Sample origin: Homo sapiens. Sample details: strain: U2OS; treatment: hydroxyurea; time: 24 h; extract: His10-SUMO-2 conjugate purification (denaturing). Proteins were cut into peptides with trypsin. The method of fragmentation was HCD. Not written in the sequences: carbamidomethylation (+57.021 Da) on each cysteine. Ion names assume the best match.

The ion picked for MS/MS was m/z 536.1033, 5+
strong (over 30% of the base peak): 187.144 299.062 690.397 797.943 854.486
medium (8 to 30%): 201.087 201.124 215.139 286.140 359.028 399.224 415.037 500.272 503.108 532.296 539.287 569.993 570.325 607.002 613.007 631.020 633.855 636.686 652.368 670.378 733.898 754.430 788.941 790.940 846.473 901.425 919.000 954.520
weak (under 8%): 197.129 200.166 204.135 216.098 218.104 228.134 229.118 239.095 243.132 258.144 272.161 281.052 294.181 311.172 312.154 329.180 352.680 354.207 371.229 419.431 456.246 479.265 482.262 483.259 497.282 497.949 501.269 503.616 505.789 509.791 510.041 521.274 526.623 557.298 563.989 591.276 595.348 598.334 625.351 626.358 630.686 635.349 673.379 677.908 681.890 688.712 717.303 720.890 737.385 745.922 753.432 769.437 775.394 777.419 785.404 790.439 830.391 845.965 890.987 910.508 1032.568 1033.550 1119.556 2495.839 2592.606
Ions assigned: 797.943: y14^2; 187.144: a2; 690.397: y12^2; 854.486: y15^2; 633.855: y11^2; 532.296: y14^3; 636.686: y17^3; 670.378: b7; 570.325: y15^3 M+1; 215.139: b2; 286.140: internal-GLD; 569.993: y15^3; 201.087: internal-AE; 754.430: y13^2; 652.368: b7-H2O; 954.520: y17^2; 500.272: b5; 919.000: y16^2; 201.124: internal-IS; 613.007: y16^3; 788.941: y14-H2O^2; 399.224: y10^3; 846.473: b17-NH3^2; 681.890: y12-NH3^2; 598.334: y10^2; 216.098: internal-SQ; 769.437: b8; 745.922: y13-NH3^2; 197.129: b2-H2O; 1032.568: y19^2; 482.262: b5-H2O; 229.118: internal-LD; 329.180: internal-ISQ; 204.135: y2; 311.172: internal-ISQ-H2O; 688.712: y19^3; 595.348: b6-H2O; 272.161: b3; 228.134: internal-GVA
Top hit: TIGLDIGVAEISQLAARTQERLHGK
Probability correct: 99%
Elemental formula: C115H198N36O37; Precursor mass error: +3.1 ppm; Matched intensity: 65%; Backbone bonds with an ion: 14 of 24; Taxon: Homo sapiens; Observed mass: 2675.480 Da; Order not fixed by the main ion series: T1-I2, L4-D5, A16-H23, G24-K25